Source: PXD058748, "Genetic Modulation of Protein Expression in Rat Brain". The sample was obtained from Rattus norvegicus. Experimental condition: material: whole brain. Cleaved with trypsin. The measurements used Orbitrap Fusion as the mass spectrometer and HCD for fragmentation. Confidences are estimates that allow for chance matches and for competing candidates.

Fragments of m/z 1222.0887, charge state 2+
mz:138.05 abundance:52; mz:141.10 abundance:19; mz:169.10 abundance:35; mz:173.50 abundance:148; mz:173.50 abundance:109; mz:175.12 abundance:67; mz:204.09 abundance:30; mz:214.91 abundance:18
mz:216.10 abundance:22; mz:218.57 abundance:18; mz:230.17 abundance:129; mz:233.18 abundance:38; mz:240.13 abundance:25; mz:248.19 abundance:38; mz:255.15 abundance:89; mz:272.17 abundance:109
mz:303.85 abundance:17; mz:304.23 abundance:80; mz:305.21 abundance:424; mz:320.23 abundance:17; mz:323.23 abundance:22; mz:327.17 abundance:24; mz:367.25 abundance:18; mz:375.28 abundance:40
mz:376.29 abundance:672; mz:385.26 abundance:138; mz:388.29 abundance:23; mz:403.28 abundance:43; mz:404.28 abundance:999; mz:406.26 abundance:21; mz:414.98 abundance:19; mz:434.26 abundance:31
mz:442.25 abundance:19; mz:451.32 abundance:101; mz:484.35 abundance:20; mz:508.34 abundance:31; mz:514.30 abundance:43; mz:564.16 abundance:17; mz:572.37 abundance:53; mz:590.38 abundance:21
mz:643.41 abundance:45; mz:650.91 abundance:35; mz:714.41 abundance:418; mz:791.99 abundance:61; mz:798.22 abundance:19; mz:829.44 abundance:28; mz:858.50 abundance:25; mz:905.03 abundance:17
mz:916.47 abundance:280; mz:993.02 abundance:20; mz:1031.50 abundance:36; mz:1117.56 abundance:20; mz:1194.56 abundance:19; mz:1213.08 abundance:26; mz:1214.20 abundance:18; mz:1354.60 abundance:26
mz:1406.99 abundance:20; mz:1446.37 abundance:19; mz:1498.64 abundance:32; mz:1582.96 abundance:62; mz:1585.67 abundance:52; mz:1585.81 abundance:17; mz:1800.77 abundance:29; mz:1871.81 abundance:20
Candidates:
1) (+304.21)-VPAASQSSGC(+57.02)YDSDSLELPR (very strong, 99%)
Molecular formula: C96[13C]7H164N26[15N]2O38S
Calculated mass: 2442.1658 Da
Mass error: -1.2 ppm
Bonds covered: 15 of 19
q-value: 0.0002
Protein: F-box protein 41 (Fbxo41, A0A0G2K9A9)
Location: 405-424
Species: Rattus norvegicus
Measured neutral mass: 2442.163 Da
Stretches of unproven order: P2-A3, S5-Q6, S8-G9, S15-L16
Assignments: 404.28 is b1 | 376.29 is a1 | 305.21 is intact tag | 714.41 is y6 | 916.47 is y8 | 385.26 is y3 | 272.17 is y2 | 255.15 is y2-NH3 | 175.12 is y1 | 572.37 is b3 | 1585.67 is y14 | 643.41 is b4 | 514.30 is y4 | 1031.50 is y9 | 169.10 is internal PA | 1498.64 is y13 | 1800.77 is y16 | 829.44 is y7 | 1213.08 is p-H2O^2 | 1354.60 is y11 | 858.50 is b6 | 240.13 is internal PAA | 327.17 is internal PAAS | 216.10 is internal SQ | 1871.81 is y17 | 1194.56 is y10 | 141.10 is internal PA-CO | 367.25 is y3-H2O